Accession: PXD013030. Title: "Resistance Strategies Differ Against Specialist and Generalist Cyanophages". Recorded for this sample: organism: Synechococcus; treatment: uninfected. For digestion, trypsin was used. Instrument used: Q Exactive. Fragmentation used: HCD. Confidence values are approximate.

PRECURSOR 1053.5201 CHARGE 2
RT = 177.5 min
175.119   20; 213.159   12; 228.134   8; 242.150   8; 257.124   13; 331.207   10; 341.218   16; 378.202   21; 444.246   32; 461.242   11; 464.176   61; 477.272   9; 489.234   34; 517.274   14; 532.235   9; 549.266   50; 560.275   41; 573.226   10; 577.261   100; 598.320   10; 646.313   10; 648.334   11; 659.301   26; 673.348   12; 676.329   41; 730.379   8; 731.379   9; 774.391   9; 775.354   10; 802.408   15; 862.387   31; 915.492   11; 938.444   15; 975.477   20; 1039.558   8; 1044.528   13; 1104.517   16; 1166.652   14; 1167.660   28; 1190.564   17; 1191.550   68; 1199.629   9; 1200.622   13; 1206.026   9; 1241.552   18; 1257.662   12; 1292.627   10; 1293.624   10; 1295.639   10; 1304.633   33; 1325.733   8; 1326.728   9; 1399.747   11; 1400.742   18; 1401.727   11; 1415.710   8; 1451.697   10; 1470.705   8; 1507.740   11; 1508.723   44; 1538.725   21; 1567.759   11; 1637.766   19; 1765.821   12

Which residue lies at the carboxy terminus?
Arginine, i.e. R.

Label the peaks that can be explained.
175.119 → y1 +R
331.207 → y3 +GV
517.274 → y5 +GE
646.313 → y6 +Q(+0.98)
775.354 → y7 +E
862.387 → y8 +S
975.477 → y9 +I
1104.517 → y10 +E
1191.550 → y11 +S
1304.633 → y12 +I
1451.697 → y13 +F
1508.723 → y14 +G
1637.766 → y15 +E
1765.821 → y16 +Q
213.159 → b2 +VL
341.218 → b3 +Q
598.320 → b5 +QE
802.408 → b7 +GF
915.492 → b8 +I
938.444 → y17-H2O++

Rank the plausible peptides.
VLQQEGFISEISEQ(+0.98)GEGVR
Confidence in the match: 0.99